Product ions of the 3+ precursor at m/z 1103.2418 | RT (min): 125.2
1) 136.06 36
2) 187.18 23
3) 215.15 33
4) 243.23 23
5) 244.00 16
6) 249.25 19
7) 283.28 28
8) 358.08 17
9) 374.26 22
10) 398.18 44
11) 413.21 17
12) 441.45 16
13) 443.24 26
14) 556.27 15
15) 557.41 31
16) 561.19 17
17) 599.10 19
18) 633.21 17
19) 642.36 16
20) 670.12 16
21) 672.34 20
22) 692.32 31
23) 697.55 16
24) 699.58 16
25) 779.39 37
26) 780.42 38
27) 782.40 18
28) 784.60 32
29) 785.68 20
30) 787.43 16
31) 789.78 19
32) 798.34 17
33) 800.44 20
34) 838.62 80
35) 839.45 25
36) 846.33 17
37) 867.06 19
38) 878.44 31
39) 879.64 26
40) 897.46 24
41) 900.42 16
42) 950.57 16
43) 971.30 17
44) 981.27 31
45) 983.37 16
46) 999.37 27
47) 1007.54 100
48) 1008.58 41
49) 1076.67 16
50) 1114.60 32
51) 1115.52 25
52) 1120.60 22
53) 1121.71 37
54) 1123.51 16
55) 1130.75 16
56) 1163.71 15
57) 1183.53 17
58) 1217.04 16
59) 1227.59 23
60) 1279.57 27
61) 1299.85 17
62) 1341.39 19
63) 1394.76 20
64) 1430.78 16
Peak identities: y3 374.26 | y6 692.32 | y7 779.39 | y8 878.44 | y9 1007.54 | y10 1120.60 | y13++ 697.55 | y15++ 789.78 | y16++ 838.62 | b2 215.15 | b4 443.24 | b7 800.44 | b10 1114.60 | b11 1227.59 | y18-H2O++ 950.57 | b7-H2O 782.40 | b24-H2O++ 1299.85 | a2 187.18 | imm Y 136.06 | y9 13C 1008.58 | b10 13C 1115.52
Call: TLLDPLFTNVIYLEPGQDSAIEVSNGFQVK
Match confidence: very likely
Modified residues: none | Mass error: +0.4 ppm | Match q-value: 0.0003 | Protein match: Metallo-beta-lactamase domain-containing protein (A0A3Q7GEA3) | Protein positions: 165-194 | Protein's organism: Solanum lycopersicum | Observed mass: 3306.704 Da | Residues the ladder does not order: T1-L2, L3-D4, P5-F7, T8-V10, Y12-E14, G16-Q17, D18-A20, N25-F27, Q28-K30

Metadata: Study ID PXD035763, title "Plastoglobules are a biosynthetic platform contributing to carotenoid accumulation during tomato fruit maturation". organism=Solanum lycopersicum. Conditions of this sample: strain: Micro-Tom; material: fruit plastoglobules. For digestion, trypsin was used. Spectra were acquired on Orbitrap Exploris 480. Expect fragment mass errors of up to 0.5 m/z.